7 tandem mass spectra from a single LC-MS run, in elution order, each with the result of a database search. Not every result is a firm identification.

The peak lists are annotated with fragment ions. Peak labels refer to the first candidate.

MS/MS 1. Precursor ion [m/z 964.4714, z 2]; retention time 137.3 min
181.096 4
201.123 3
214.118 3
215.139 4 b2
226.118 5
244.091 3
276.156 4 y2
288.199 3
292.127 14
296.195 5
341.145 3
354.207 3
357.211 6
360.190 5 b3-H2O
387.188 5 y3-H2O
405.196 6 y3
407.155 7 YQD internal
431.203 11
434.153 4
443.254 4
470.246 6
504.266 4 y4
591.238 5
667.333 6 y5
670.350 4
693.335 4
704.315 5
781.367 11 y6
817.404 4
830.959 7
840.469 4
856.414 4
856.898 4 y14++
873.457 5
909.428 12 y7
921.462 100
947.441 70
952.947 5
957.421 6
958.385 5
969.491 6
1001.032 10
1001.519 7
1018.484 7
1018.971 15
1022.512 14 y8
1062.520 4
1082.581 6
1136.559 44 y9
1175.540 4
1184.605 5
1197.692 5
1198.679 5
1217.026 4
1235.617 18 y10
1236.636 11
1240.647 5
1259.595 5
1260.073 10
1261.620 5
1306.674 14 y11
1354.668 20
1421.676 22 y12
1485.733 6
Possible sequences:
  LTYQDAVNLQNYVEEK as its M+1 isotope (about even, 60%)
  LTYQ[+0.9840]DAVNLQNYVEEK (less likely, 30%)
Either deamidation, or the instrument picked a heavier isotope.

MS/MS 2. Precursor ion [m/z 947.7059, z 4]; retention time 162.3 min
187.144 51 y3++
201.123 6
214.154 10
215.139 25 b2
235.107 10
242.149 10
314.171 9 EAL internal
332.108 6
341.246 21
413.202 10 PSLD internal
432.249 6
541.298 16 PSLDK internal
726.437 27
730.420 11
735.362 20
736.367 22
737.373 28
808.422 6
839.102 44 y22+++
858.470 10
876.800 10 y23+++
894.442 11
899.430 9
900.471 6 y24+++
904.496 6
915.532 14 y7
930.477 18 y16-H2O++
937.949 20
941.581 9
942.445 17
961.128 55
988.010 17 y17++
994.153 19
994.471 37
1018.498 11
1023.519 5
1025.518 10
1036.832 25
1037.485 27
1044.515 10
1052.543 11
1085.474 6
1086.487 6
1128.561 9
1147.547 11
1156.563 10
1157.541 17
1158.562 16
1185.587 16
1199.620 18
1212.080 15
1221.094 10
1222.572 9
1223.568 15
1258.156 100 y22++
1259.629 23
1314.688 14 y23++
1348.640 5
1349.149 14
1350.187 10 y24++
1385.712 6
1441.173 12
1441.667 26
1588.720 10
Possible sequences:
  TLENDEEQEALPSLDKPGWYSQGNAVHLYELLK as its M+1 isotope (less likely, 30%)
  TLEN[+0.9840]DEEQEALPSLDKPGWYSQGNAVHLYELLK (less likely, 20%)
  TLENDEEQ[+0.9840]EALPSLDKPGWYSQGNAVHLYELLK (less likely, 10%)
  anything else (about even, 40%)

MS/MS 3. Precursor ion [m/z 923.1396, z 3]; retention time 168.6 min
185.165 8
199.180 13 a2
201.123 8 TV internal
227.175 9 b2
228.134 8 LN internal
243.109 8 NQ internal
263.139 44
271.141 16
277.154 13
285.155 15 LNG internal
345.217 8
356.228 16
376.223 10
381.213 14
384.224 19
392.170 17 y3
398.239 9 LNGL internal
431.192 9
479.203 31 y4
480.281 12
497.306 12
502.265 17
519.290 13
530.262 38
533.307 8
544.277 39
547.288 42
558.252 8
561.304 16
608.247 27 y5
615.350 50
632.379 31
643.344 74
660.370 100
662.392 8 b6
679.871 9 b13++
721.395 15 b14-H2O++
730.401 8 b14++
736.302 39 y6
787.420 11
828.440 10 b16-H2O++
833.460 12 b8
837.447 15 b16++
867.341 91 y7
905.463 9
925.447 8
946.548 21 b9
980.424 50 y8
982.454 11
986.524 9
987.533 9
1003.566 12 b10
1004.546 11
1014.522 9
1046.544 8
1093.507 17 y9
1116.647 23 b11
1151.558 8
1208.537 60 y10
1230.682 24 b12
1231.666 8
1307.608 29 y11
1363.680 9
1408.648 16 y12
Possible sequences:
  LIGQHLNGLGLNQTVDLLMQESGC[+57.0215]R as its M+1 isotope (highly likely, 90%)

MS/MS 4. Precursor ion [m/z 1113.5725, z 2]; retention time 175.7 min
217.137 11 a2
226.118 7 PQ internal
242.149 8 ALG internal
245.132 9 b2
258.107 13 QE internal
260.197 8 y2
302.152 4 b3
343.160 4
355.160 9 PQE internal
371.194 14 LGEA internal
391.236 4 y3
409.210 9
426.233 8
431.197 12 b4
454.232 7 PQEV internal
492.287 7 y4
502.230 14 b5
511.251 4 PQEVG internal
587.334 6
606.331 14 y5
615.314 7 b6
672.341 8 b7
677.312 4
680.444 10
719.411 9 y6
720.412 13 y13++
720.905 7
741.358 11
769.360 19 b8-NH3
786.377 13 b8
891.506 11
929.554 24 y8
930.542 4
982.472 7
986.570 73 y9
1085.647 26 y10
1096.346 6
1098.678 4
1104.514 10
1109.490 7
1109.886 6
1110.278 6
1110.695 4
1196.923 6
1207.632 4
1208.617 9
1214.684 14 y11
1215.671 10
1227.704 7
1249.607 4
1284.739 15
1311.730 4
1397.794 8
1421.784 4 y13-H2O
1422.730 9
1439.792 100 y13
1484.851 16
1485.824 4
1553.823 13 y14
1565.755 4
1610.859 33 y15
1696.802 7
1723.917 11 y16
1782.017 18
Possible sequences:
  MLGEALGNPQEVGPLLNTMIK as its M+1 isotope (highly likely, 90%)

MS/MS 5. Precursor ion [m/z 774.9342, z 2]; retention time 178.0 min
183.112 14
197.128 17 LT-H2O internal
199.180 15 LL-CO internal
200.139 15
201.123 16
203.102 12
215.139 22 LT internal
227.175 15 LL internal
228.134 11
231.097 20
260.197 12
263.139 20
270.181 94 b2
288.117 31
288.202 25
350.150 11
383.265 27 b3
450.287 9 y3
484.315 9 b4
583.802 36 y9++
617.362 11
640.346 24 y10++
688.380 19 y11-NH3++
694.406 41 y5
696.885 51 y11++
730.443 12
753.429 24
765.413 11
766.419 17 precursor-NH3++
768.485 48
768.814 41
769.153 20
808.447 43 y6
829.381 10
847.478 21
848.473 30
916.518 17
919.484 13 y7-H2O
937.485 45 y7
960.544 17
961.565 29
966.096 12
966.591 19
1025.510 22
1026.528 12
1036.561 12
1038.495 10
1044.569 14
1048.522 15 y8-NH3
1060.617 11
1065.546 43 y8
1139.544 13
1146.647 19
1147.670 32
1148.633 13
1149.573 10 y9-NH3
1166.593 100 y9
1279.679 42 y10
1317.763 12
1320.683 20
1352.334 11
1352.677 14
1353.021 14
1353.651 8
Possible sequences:
  [+43.0058]-ILLTQENPFFRK (almost certain, 99%)

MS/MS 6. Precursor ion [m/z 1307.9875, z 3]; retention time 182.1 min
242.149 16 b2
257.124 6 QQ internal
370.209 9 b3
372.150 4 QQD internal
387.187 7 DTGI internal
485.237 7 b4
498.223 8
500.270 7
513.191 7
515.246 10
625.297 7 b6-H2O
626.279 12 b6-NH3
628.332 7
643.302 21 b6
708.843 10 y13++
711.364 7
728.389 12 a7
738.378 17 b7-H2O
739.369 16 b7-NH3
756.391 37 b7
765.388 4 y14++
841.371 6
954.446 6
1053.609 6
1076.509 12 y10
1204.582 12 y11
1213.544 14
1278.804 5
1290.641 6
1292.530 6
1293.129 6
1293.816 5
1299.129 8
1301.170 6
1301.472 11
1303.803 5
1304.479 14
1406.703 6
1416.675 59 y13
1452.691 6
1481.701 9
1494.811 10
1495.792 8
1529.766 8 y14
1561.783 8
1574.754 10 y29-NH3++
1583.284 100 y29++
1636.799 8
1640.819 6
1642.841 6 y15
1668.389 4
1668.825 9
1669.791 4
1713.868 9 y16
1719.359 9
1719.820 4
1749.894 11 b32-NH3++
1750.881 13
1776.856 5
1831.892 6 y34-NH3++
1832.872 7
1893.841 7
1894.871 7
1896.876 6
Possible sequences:
  IQQDTGIPEEDQELLQEAGLALIPDKPATQC[+57.0215]ISDGK as its M+1 isotope (more likely than not, 80%)
  anything else (less likely, 20%)

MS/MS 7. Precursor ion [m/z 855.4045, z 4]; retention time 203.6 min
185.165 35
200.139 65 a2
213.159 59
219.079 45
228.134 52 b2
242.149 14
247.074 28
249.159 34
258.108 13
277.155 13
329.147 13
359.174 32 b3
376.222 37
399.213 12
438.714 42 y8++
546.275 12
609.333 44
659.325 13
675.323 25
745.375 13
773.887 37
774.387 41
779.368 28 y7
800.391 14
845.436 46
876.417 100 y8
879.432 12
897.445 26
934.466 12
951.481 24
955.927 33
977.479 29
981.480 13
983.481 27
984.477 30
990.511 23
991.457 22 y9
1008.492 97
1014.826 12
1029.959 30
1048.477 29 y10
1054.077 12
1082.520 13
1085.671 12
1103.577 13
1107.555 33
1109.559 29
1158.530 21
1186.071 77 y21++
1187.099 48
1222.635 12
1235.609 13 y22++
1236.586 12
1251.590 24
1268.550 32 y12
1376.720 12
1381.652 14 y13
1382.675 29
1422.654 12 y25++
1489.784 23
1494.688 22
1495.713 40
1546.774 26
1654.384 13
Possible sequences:
  NLMNTDC[+57.0215]VVPDWLHDIILGYGDPSSAHYSK as its M+1 isotope (more likely than not, 80%)
  NLMN[+0.9840]TDC[+57.0215]VVPDWLHDIILGYGDPSSAHYSK (less likely, 10%)
Either deamidation, or the instrument picked a heavier isotope.

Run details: The sample under study is from Homo sapiens. The sample: material: cell lysate tryptic digest; method: 1D RP UHPLC-MS/MS, 240 min gradient. The proteins underwent trypsin digestion. Precursor fragmentation: HCD.